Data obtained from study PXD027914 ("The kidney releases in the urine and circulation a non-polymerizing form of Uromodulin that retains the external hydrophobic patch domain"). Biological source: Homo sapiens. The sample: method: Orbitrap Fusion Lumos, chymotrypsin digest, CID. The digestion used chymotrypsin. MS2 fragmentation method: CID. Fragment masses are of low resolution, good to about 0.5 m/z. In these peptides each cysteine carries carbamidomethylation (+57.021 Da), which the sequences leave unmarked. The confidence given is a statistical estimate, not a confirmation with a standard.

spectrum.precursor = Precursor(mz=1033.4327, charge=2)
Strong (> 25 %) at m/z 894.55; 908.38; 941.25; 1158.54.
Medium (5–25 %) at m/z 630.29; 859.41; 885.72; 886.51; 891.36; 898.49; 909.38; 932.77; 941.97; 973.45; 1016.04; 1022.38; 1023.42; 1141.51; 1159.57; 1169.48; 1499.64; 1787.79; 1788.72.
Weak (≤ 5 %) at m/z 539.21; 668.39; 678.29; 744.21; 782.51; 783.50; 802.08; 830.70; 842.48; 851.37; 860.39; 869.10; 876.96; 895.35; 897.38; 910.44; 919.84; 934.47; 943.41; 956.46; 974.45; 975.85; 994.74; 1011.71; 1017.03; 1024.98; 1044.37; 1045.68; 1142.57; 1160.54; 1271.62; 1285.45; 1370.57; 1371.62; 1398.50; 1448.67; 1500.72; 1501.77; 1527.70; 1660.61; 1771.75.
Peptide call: GQPKQENDFNPDECQPY, 0.99
Calculated mass: 2064.8483 Da; Explained intensity: 66%; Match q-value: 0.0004; Protein match: Sialidase-1 (NEU1, Q99519); Protein's organism: Homo sapiens; Precursor neutral mass: 2064.851 Da; Order taken from the database: G1-Q2, P3-Q5, P11-D12, C14-Q15, P16-Y17
Identified fragments:
ion	m/z
b5	539.21
b6	668.39
y5-H2O	678.29
b7	782.51
y7-NH3	891.36
b15++	894.55
b8	897.38
y7	908.38
y7 iso1	909.38
y15++	941.25
y8	1022.38
y8 iso1	1023.42
b9	1044.37
b10-NH3	1141.51
b10-NH3 iso1	1142.57
b10	1158.54
b10 iso1	1159.57
y9	1169.48
b12	1370.57
b12 iso1	1371.62
y11	1398.50
b13	1499.64
b13 iso1	1500.72
y12	1527.70
b15	1787.79